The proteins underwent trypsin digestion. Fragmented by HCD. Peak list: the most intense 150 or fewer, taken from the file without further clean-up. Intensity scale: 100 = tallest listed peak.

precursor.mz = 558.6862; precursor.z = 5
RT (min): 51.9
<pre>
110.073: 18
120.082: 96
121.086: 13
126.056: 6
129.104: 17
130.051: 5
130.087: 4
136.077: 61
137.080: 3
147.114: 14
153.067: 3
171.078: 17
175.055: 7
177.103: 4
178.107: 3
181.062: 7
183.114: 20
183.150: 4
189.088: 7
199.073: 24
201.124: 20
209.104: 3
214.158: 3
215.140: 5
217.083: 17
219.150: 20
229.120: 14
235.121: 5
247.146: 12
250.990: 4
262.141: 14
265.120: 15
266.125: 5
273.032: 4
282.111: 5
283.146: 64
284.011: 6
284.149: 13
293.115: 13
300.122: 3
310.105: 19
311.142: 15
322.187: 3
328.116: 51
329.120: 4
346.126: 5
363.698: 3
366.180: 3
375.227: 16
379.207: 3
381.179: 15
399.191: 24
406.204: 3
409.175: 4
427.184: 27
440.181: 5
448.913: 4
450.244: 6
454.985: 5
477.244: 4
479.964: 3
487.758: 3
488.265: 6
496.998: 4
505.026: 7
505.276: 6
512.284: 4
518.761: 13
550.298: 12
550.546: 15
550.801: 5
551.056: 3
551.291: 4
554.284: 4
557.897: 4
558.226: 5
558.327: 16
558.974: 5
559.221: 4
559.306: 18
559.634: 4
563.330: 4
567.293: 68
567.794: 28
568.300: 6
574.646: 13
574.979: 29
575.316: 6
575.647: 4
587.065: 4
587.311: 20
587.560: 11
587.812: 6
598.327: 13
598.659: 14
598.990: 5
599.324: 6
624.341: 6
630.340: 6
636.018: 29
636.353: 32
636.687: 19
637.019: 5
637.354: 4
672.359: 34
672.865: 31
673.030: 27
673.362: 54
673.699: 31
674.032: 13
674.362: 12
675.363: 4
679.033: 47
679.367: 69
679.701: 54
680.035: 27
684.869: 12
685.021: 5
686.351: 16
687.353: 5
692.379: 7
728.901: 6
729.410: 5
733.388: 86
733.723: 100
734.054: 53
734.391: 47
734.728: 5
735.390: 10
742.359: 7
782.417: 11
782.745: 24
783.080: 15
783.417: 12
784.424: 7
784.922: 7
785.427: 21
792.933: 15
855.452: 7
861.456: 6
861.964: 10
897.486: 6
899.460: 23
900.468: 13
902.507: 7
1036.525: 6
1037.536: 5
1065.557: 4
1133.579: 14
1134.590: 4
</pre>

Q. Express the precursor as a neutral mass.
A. The value is 2788.395 Da, the product of (m/z − 1.00728) and 5.

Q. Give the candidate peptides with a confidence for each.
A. ESEVFYELAHQLPLPHNVSSHLDK
Assignment confidence: confident
Other possibilities: n/a

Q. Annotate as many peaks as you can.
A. imm(H) at 110.073 | imm(F) at 120.082 | imm(F) M+1 at 121.086 | y1-H2O at 129.104 | y1-NH3 at 130.087 | imm(Y) at 136.077 | imm(Y) M+1 at 137.080 | y1 at 147.114 | a2 at 189.088 | b2-H2O at 199.073 | internal EV-CO at 201.124 | internal AH at 209.104 | b2 at 217.083 | internal VF-CO at 219.150 | internal EV at 229.120 | internal PH at 235.121 | internal VF at 247.146 | y2 at 262.141 | internal YE-CO at 265.120 | internal HQ at 266.125 | internal FY-CO at 283.146 | internal FY-CO M+1 at 284.149 | internal YE at 293.115 | internal FY at 311.142 | internal LAH at 322.187 | b3-H2O at 328.116 | b3-H2O M+1 at 329.120 | b3 at 346.126 | internal HLD at 366.180 | y3 at 375.227 | b4-H2O at 427.184 | internal FYE at 440.181 | y4 at 512.284 | y9^2 at 518.761 | internal PLPHN at 559.306 | y10^2 at 567.293 | y10^2 M+1 at 567.794 | y10^2 M+2 at 568.300 | y15^3 at 574.646 | y16^3 at 598.327 | y16^3 M+1 at 598.659 | y16^3 M+2 at 598.990 | y16^3 M+3 at 599.324 | y17^3 at 636.018 | y17^3 M+1 at 636.353 | y17^3 M+2 at 636.687 | y17^3 M+3 at 637.019 | y12^2 at 672.359 | y12^2 M+1 at 672.865 | y18^3 at 679.033 | y18^3 M+1 at 679.367 | y18^3 M+2 at 679.701 | y18^3 M+3 at 680.035 | y6 at 686.351 | y6 M+1 at 687.353 | y13^2 at 728.901 | y19^3 at 733.388 | y19^3 M+1 at 733.723 | y19^3 M+2 at 734.054 | y19^3 M+3 at 734.391 | y20^3 at 782.417 | y20^3 M+1 at 782.745 | y20^3 M+2 at 783.080 | y20^3 M+3 at 783.417 | y7 at 785.427 | y14^2 at 792.933 | y15^2 at 861.456 | y15^2 M+1 at 861.964 | y8 at 899.460 | y8 M+1 at 900.468 | y9 at 1036.525 | y9 M+1 at 1037.536 | y10 at 1133.579 | y10 M+1 at 1134.590

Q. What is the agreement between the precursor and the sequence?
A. theoretical_mz=558.6837; error=+4.5 ppm.

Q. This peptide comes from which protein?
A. Hypoxia-inducible factor 1-alpha (HIF1A, Q16665), residues 33 to 56.

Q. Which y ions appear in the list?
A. y1, y2, y3, y4, y6, y7, y8, y9, y10, y12, y13, y14, y15, y16, y17, y18, y19 and y20.